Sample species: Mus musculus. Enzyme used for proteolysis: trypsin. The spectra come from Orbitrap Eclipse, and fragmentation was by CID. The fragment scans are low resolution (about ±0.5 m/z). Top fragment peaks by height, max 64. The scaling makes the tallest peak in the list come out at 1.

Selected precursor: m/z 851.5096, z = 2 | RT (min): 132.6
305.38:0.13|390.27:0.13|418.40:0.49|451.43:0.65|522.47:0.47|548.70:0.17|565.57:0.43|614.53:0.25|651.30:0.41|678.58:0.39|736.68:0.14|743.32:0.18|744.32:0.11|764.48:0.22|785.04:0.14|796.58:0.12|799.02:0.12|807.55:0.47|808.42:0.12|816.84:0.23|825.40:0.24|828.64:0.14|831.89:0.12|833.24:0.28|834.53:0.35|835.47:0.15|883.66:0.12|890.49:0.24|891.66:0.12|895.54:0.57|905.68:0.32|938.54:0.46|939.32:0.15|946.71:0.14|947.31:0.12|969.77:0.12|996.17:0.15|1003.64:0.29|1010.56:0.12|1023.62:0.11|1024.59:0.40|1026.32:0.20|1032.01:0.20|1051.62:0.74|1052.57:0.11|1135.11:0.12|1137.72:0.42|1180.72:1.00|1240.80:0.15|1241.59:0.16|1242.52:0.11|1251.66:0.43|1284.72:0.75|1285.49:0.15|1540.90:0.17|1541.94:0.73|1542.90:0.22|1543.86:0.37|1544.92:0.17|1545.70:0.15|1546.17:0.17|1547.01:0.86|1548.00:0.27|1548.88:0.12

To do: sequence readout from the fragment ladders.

In neutral form, the 2+ precursor at m/z 851.5096 has a mass of 1701.005 Da.

y ladder, read from the C-terminal end, beginning with water plus a proton (19.018):
y1 451.43: +432.41 = K(+304.21)
y2 522.47: +71.04 = A
y3 651.30: +128.83 = E
y4 764.48: +113.18 = L/I
y5 895.54: +131.06 = M
y6 1024.59: +129.05 = E
y7 1137.72: +113.13 = L/I
y8 1284.72: +147.00 = F
The last y ion falls 417.29 short of MH+, which corresponds to L/I with the terminal +304.21

b ladder (N-terminus first), start = proton (1.007):
b1 418.40: +417.39 = L/I with the terminal +304.21
b2 565.57: +147.17 = F
b3 678.58: +113.01 = L/I
b4 807.55: +128.97 = E
b5 938.54: +130.99 = M
b6 1051.62: +113.08 = L/I
b7 1180.72: +129.10 = E
b8 1251.66: +70.94 = A
From the last b ion to the whole peptide (MH+, less water): 432.34 = K(+304.21)

Match: (tmtpro)-LFLEMLEAK(tmtpro), calculated mass 1701.003 Da. Caveat: nothing in these steps tells L from I.

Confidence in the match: confident, 99%
Fragment assignments: 451.43 [y1]; 522.47 [y2]; 651.30 [y3]; 764.48 [y4]; 895.54 [y5]; 1024.59 [y6]; 1137.72 [y7]; 1284.72 [y8]; 418.40 [b1]; 565.57 [b2]; 678.58 [b3]; 807.55 [b4]; 938.54 [b5]; 1051.62 [b6]; 1180.72 [b7]; 1251.66 [b8]; 390.27 [a1]; 808.42 [b4 iso1]; 1052.57 [b6 iso1]